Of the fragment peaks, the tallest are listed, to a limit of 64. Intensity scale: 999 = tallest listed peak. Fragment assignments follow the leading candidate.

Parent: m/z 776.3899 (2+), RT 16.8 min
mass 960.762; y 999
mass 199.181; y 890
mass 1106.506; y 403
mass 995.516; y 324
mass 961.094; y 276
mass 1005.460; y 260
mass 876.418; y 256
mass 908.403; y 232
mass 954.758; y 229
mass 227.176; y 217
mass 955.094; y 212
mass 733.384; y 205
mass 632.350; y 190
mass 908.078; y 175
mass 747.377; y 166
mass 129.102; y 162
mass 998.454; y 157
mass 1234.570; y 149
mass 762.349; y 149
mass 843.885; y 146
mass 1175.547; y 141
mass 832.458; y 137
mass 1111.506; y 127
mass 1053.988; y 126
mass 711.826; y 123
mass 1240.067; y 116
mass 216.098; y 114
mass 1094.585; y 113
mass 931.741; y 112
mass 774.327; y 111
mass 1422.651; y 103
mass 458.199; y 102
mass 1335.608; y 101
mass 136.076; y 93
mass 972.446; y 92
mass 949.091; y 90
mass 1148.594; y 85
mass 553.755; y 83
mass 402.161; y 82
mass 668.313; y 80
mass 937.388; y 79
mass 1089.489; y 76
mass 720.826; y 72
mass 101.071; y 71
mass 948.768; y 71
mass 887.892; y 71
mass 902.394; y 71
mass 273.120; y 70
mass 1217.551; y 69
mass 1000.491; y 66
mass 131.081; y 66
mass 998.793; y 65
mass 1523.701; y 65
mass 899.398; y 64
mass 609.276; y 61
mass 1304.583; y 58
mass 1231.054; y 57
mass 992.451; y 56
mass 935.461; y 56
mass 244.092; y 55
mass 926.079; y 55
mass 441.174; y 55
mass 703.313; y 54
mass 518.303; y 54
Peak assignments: y8+ = 733.384; y9+ +V = 832.458; y10+ +Y = 995.516; y11+ +V = 1094.585; b2+ +NT = 216.098; b3+ +G = 273.120; b5+ +NA = 458.199; b9+ = 876.418; y1-H2O+ = 129.102; y12-NH3+ = 1148.594; b5-NH3+ = 441.174; immonium Q = 101.071; immonium Y = 136.076
Best match: NTGNAVYVGSQGVGTK
Posterior probability: 0.90
Also possible: none close
PTMs: none
Molecular formula: C65H106N20O24
Precursor error: -2.3 ppm
Precursor neutral mass: 1550.765 Da

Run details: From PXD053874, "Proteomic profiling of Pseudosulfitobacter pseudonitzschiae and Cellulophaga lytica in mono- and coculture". The study's record names Cellulophaga lytica and Pseudosulfitobacter pseudonitzschiae. The protease here was trypsin. Acquired on Orbitrap Exploris 480 with HCD.